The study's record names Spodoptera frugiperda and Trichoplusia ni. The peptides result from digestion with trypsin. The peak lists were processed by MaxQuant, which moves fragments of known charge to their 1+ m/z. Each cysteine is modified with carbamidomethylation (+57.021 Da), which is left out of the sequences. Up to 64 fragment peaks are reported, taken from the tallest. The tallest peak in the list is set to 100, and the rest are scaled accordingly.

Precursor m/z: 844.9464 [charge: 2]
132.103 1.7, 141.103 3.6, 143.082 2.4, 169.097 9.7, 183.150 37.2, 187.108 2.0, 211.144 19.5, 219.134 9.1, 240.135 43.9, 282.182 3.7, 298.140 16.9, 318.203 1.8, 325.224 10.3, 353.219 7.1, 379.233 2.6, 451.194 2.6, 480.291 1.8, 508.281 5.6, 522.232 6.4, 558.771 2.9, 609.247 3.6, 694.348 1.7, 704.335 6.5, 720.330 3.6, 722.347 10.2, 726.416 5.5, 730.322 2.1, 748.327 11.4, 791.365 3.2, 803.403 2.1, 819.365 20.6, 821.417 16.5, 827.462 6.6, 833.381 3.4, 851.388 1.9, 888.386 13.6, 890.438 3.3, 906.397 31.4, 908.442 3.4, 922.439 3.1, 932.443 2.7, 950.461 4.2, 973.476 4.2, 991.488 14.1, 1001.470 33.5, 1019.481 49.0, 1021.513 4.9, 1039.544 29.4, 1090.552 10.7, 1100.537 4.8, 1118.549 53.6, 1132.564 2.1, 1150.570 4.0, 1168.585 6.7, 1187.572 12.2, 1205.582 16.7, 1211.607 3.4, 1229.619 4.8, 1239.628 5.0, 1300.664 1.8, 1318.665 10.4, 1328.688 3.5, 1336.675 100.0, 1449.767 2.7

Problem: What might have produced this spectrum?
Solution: AAPLPAEPDTHASLVSL
Est. probability: 0.99
Alternative assignments: -

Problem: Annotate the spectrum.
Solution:
1336.675 y13
240.135 b3
1039.544 y10
298.140 int PAE
1318.665 y13-H2O
325.224 a4
219.134 y2
353.219 b4
1168.585 y11
827.462 y8
522.232 int PDTHA
508.281 int PLPAE
726.416 y7
1239.628 y12
1100.537 b11
1150.570 y11-H2O
282.182 int APL
1449.767 y14
379.233 int APLP
451.194 int PDTH
143.082 b2
318.203 y3
132.103 y1

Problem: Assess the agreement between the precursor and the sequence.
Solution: theoretical_mz=844.9463; error=+0.1 ppm.

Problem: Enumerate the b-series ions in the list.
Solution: b2, b3, b4 and b11.

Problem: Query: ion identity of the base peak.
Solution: At m/z 1336.675 the ion is y13, which denotes the last 13 residues (PAEPDTHASLVSL), charge 1+.

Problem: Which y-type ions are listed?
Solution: y1, y2, y3, y7, y8, y10, y11, y12, y13 and y14.